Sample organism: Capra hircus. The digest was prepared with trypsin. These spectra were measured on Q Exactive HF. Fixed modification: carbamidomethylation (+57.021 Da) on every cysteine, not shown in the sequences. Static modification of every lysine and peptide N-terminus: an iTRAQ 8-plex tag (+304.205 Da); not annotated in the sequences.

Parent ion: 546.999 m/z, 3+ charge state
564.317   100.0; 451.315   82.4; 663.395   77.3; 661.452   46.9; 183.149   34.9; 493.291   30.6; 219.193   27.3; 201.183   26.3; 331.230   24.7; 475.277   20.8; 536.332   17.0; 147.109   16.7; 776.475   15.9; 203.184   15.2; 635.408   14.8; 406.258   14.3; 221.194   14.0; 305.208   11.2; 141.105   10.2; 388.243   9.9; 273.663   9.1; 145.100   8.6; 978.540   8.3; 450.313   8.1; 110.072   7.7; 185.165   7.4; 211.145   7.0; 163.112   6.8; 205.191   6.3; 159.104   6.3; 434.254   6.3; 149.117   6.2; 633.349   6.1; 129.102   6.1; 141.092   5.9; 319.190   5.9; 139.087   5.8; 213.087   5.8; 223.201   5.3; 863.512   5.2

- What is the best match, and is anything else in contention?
  TSAVLSDPLK (0.99)

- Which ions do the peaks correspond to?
  internal-PL-28 (183.149), internal-PL (211.145), internal-DP (213.087), y3^2 (331.230), b1 (406.258), y1 (451.315), b2-18 (475.277), b2 (493.291), a3 (536.332), y3 (661.452), b4 (663.395), b5 (776.475), b6 (863.512), b7 (978.540)

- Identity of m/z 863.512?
  Peak m/z 863.512 -> b6: the first 6 residues (TSAVLS), charge 1+.

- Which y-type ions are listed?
  y1 and y3.

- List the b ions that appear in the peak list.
  b1, b2, b4, b5, b6 and b7.